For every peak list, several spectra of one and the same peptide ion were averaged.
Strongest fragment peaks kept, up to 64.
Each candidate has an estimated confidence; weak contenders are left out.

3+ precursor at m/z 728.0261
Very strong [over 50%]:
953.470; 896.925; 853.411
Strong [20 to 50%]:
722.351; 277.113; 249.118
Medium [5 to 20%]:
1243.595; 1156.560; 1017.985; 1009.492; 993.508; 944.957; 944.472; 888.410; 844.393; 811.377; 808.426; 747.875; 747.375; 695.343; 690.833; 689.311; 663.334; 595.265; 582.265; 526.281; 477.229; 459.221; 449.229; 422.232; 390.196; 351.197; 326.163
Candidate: FELSPDIHSYNALLC[+57.0215]AFGK
Match probability: 0.99
Mods: carbamidomethylation on C15 | Formula: C100H148N24O29S | Calculated mass: 2181.0565 Da | Explained intensity: 94% | Bond coverage: 14 of 18
Peak annotations:
249.118 a2
277.113 b2
326.163 internal-PDI
351.197 y3
390.196 b3
422.232 y4
449.229 a4
459.221 b4-18
477.229 b4
582.265 y5
595.265 b10(2+)
689.311 b6
690.833 y12(2+)
695.343 y6
722.351 precursor-17(3+)
747.375 y13(2+)
747.875 y13(2+) M+1
808.426 y7
844.393 y15-18(2+)
853.411 y15(2+)
888.410 y16-17(2+)
896.925 y16(2+)
944.472 y17-18(2+)
944.957 y17-17(2+)
953.470 y17(2+)
993.508 y9
1017.985 y18(2+)
1156.560 y10
1243.595 y11

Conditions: The biological material was derived from Zea mays. The method of fragmentation was CID.